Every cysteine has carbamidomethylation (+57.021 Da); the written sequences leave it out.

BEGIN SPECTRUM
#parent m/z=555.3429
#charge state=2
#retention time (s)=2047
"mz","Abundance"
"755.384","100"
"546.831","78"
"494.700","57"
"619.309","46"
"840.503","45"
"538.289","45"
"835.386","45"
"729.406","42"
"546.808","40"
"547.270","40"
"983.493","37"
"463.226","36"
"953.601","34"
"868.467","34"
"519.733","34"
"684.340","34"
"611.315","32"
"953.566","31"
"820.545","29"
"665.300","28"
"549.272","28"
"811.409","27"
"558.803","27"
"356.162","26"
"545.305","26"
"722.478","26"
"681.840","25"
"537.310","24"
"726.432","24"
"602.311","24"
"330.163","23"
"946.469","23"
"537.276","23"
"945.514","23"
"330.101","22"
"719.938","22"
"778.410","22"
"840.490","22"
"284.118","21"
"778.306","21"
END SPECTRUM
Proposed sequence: RIPVVGVVDR - high, 90%
PTMs: none | Elemental formula: C49H88N16O13 | Monoisotopic mass: 1108.6717 Da | Cleavages seen: 4 of 9 | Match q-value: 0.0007 | Species: Candidatus Lokiarchaeum
Labelled peaks:
* 545.305 = y5
* 840.490 = y8
* 953.566 = y9
* 820.545 = b8
* 546.831 = p-NH3(2+)

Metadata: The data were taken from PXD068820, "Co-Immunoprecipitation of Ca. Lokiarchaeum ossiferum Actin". In terms of species, the sample is from Candidatus Lokiarchaeum ossiferum. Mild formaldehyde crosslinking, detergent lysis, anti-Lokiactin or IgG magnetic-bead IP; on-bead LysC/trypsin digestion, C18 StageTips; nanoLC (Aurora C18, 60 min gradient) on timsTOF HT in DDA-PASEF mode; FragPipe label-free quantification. Sample details: material: formaldehyde-crosslinked cell lysate; treatment: anti-Lokiactin antibody pull-down; extract: immunoprecipitation, on-bead digest. Digestion enzyme: trypsin. Which instrument? timsTOF HT.